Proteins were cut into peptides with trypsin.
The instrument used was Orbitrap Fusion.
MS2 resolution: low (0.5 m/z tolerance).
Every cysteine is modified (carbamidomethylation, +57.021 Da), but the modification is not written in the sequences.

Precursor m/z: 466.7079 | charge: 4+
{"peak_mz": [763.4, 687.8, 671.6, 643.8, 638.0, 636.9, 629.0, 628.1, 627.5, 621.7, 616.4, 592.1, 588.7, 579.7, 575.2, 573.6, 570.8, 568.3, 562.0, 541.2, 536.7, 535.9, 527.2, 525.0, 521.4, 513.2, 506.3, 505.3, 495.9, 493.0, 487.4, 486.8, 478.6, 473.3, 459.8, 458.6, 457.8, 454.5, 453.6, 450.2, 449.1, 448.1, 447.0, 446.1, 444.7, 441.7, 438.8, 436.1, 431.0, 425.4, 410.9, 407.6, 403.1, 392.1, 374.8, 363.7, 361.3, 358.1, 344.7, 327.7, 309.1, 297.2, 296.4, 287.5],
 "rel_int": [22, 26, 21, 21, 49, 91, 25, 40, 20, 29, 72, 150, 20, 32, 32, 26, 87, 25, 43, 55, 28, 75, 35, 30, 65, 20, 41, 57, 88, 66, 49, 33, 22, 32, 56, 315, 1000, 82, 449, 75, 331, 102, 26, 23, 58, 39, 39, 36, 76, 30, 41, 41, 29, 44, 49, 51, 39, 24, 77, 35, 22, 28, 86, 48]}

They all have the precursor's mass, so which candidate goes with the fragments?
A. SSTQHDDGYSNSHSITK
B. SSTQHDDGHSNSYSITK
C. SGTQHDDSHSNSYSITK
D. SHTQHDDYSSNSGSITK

Result: D, SHTQHDDYSSNSGSITK. Totals of matched b and y ions: 9 for A, 10 for B, 8 for C and 16 for D.

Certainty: 99%
Fragment annotation:
- b5++, 296.4
- y4, 448.1
- y5, 505.3
- b10-H2O++ or y11-H2O++, 570.8
- y6, 592.1
- b11++, 636.9